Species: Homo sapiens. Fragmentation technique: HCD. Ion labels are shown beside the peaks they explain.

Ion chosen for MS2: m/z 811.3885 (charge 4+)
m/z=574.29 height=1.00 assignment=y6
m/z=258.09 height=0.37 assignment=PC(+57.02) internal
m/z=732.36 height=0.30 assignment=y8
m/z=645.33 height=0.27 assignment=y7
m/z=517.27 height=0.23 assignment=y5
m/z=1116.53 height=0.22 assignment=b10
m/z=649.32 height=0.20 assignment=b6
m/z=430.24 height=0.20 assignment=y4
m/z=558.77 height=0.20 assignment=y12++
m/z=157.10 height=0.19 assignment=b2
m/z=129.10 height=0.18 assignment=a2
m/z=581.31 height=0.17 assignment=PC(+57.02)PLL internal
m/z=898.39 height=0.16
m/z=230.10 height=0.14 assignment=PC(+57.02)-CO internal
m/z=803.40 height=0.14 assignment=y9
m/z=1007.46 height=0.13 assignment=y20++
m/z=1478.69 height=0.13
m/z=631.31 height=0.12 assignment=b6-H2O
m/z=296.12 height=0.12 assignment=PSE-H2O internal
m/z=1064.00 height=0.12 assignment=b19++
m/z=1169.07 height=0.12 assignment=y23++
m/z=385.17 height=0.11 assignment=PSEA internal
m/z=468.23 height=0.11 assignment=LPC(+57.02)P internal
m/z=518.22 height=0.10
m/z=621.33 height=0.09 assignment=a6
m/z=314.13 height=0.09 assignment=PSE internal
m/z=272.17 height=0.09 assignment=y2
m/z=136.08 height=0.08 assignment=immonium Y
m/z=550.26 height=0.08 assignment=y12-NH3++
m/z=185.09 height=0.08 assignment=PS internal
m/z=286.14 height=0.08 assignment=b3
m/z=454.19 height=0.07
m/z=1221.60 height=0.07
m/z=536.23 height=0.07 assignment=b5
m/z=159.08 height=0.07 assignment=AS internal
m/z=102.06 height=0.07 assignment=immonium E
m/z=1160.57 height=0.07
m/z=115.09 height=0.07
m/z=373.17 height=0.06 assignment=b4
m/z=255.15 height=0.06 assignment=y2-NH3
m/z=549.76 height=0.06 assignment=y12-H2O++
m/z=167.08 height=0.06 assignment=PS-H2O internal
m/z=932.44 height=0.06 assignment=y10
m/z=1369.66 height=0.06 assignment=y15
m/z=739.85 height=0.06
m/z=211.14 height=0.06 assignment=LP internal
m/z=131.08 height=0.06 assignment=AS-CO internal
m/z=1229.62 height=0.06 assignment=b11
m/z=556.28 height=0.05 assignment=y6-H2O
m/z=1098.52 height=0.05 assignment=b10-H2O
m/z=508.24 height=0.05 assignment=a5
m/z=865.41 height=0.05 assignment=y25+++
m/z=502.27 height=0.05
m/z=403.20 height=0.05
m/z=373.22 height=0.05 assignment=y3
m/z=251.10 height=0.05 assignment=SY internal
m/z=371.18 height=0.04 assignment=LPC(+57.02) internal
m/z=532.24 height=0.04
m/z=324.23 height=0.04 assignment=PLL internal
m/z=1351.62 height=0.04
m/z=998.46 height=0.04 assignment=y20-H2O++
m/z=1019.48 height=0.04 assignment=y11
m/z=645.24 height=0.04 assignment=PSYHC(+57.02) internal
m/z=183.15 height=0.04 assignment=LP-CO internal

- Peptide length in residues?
  Peptide length = 31 residues.

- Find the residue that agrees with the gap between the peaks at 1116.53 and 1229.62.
  The match is leucine or isoleucine (L/I): gap 113.09, residue mass 113.08.

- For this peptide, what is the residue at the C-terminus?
  Arginine (R)

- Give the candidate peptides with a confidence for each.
  GVESYLPC(+57.02)PLLPSYHC(+57.02)PGVPSEASAGSGTPR (99%)

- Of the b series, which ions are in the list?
  b2, b3, b4, b5, b6, b10, b11 and b19.

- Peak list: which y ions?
  y2, y3, y4, y5, y6, y7, y8, y9, y10, y11, y12, y15, y20, y23 and y25.